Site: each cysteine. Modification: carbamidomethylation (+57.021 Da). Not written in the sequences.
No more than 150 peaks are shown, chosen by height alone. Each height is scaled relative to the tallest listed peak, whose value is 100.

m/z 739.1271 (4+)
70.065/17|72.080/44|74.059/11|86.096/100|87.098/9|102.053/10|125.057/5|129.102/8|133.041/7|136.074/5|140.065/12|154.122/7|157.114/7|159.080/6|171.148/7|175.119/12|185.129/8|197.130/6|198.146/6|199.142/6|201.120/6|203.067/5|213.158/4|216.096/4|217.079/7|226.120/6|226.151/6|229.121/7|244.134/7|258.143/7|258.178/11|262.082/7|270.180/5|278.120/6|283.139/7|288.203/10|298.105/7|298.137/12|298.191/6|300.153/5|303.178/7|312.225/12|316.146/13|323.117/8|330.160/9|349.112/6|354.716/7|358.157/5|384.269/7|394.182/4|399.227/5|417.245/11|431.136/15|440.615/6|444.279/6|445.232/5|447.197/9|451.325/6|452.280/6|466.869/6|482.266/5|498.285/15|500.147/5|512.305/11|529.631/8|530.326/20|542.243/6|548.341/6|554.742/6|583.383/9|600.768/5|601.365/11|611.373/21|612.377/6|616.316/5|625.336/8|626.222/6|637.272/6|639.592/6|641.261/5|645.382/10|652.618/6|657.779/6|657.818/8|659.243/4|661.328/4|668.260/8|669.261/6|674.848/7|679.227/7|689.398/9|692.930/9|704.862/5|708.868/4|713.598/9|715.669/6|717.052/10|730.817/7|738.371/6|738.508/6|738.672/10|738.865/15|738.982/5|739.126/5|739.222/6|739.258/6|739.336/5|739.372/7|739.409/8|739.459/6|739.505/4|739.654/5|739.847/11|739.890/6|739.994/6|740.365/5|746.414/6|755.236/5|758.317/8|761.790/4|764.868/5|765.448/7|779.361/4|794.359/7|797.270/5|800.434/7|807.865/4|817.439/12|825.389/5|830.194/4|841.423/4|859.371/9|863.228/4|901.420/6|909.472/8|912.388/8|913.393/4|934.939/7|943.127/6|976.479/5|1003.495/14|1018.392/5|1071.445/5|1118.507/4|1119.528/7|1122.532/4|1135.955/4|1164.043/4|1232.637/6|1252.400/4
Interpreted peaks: y1 = 175.119, y2 = 288.203, y3 = 417.245, y4 = 530.326, y5 = 601.365, y7 = 817.439, y9 = 1003.495, y10 = 1118.507, y11++ = 616.316, b2 = 199.142, b3 = 312.225, b5 = 498.285, b6 = 611.373, b8 = 765.448, y3-H2O = 399.227, y12-H2O++ = 657.818, y14-H2O++ = 764.868, a2 = 171.148, p++++ = 739.126, internal DVT-H2O = 298.137, internal IAD = 300.153, internal DVT = 316.146, internal DEL = 358.157, internal ADDE = 431.136, imm P = 70.065, imm V = 72.080, imm T = 74.059, imm L/I = 86.096, imm E = 102.053, imm L/I isotope = 87.098, b6 isotope = 612.377
Putative IDs:
1. VVIADLPGVADDELDVTLDADESALELR (0.90)
PTMs: none
Mass error: -0.8 ppm
Matched intensity: 36%
Cleavages seen: 14 of 27
Order not shown by the fragments: A4-D5, P7-G8, V9-T17, A20-D21, E22-S23

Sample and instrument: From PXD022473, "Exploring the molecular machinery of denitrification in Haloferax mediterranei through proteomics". Source organism: Haloferax mediterranei ATCC 33500. The sample: strain: R-4 (ATCC 33500); material: membrane fraction (detergent micelles); genotype: wild type; treatment: anaerobic with 50 mM nitrate (denitrifying); time: 6 days anaerobic incubation; medium: 20% salt water with 0.5% yeast extract; extract: Triton X-100 solubilised membrane proteins; method: reversed-phase peptide LC, positive ESI QTOF, Auto MS/MS. The protein sample was treated with trypsin for digestion. How were the ions fragmented? By CID.